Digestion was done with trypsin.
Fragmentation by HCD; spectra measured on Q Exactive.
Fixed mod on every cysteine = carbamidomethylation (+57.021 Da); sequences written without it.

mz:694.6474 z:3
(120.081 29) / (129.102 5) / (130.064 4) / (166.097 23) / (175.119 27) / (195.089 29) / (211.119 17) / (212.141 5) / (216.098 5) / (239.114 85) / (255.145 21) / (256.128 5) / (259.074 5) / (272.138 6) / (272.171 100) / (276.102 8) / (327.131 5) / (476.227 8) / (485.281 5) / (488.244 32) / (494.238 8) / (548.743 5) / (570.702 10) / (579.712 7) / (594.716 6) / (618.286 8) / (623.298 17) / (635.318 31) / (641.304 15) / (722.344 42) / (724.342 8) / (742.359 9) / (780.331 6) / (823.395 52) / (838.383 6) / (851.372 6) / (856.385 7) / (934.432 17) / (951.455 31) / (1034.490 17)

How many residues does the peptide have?
Peptide length = 18 residues.

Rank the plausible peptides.
HTPGTFTNQM(ox)QTSFSEPR
Reliability: very strong, 99%

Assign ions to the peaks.
m/z 120.081: imm F
m/z 175.119: y1
m/z 211.119: a2
m/z 216.098: internal-TN
m/z 239.114: b2
m/z 255.145: y2-NH3
m/z 256.128: internal-TPG
m/z 272.171: y2
m/z 276.102: internal-QM(ox)
m/z 476.227: y8²⁺
m/z 488.244: y4
m/z 494.238: b5
m/z 618.286: y5-NH3
m/z 623.298: b6-H2O
m/z 635.318: y5
m/z 641.304: b6
m/z 722.344: y6
m/z 724.342: b7-H2O
m/z 742.359: b7
m/z 823.395: y7
m/z 838.383: b8-H2O
m/z 856.385: b8
m/z 934.432: y8-NH3
m/z 951.455: y8
m/z 1034.490: y9-CH4SO

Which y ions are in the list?
y1, y2, y4, y5, y6, y7 and y8.

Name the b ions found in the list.
b2, b5, b6, b7 and b8.

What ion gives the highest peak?
At m/z 272.171 the ion is y2, which denotes the last 2 residues (PR), charge 1+.